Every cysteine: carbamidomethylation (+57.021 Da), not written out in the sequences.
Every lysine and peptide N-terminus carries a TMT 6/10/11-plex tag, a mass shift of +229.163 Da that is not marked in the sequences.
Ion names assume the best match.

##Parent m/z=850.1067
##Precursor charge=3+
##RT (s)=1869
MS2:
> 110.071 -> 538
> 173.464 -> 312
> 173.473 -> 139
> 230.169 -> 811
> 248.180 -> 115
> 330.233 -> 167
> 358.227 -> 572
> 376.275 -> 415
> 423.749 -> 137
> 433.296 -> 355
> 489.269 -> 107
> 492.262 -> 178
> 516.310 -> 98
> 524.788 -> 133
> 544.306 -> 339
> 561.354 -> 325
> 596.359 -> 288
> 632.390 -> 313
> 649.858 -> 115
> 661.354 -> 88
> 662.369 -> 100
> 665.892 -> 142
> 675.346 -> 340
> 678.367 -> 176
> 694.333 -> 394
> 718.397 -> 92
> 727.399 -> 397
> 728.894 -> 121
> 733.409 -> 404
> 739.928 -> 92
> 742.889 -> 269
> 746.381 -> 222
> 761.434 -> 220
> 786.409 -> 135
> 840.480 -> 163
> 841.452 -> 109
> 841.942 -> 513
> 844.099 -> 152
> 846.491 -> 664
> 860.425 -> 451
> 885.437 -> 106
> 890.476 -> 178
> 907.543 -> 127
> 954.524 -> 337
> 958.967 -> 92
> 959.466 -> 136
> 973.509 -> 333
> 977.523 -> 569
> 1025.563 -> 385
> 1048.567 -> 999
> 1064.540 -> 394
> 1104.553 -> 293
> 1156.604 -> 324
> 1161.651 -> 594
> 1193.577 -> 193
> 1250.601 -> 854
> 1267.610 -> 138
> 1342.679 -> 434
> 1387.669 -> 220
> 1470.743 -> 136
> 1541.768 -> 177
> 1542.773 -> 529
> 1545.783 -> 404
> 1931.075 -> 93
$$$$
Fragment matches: 376.28 = y1+ +K; 561.35 = y3+ +GQ; 632.39 = y4+ +A; 761.43 = y5+ +E; 890.48 = y6+ +E; 1064.54 = y8+ +SS; 1193.58 = y9+ +E; 1250.60 = y10+ +G; 1387.67 = y11+ +H; 694.33 = y11++; 492.26 = b2+ +FD; 662.37 = b4+ +LG; 733.41 = b5+ +A; 846.49 = b6+ +L; 977.52 = b7+ +M; 1048.57 = b8+ +A; 1161.65 = b9+ +L; 649.86 = b10++ +H; 678.37 = b11++ +G; 742.89 = b12++ +E; 786.41 = b13++ +S; 958.97 = b16++ +SEE; 885.44 = b15-H2O++; 844.10 = precursor-H2O+++; 110.07 = Imm-H; 230.17 = cleaved tag; 959.47 = b16++ M+1
Ranked matches:
- FDLGALMALHGESSEEAGQK	very high
PTMs: only the fixed ones
Elemental formula: C105[13C]8H180N26[15N]2O36S
Precursor mass error: -2.4 ppm
Matched intensity: 51%
Bond coverage: 16 of 19
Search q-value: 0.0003
From protein: Small ribosomal subunit protein eS1 (RPS1, G0S7T8)
Species: Chaetomium thermophilum
Precursor neutral mass: 2547.298 Da
Residues whose order the peaks leave open: F1-D2, L3-G4, G18-Q19

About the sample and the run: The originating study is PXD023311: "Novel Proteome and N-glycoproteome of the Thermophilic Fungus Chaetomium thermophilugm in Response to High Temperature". organism=Thermochaetoides thermophila. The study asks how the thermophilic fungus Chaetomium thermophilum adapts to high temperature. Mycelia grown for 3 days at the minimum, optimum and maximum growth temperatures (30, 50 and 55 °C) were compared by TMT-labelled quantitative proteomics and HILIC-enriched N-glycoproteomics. Sample conditions: strain: CGMCC 3.17990; material: mycelium; medium: CCM medium; time: 3 days growth; temperature: 30, 50 and 55 °C mixed in one TMT set; fraction: 18. Protein cleavage by trypsin. Which instrument and fragmentation? Q Exactive Plus and HCD.